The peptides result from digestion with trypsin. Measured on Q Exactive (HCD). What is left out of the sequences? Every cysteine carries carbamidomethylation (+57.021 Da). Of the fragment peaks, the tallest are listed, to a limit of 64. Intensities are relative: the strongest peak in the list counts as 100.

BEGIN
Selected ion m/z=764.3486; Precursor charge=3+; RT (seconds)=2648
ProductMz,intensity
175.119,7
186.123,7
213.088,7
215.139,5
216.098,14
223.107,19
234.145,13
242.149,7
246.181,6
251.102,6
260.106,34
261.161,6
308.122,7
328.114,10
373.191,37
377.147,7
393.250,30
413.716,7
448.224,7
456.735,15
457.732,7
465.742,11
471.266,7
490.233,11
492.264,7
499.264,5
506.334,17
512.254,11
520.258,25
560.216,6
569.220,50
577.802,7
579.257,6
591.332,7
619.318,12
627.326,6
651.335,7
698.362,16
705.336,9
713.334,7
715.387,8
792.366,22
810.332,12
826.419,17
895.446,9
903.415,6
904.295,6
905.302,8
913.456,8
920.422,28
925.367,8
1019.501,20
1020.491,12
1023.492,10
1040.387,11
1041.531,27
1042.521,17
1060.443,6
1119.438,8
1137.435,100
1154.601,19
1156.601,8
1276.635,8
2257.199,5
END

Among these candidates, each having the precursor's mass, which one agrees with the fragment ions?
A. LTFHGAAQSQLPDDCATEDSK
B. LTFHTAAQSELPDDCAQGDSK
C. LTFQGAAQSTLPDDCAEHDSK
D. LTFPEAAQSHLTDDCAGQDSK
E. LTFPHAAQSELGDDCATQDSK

(A)

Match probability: 99%
Annotated peaks: 234.15 = y2, 579.26 = y5, 810.33 = y7, 925.37 = y8, 1040.39 = y9, 1137.44 = y10, 569.22 = y10++, 215.14 = b2, 499.26 = b4, 627.33 = b6, 698.36 = b7, 826.42 = b8, 413.72 = b8++, 913.46 = b9, 1041.53 = b10, 1154.60 = b11, 577.80 = b11++, 1119.44 = y10-H2O, 560.22 = y10-H2O++, 895.45 = b9-H2O, 448.22 = b9-H2O++, 1023.49 = b10-H2O, 512.25 = b10-H2O++, 213.09 = int(PD), 216.10 = int(QS), 242.15 = int(QL), 328.11 = int(PDD)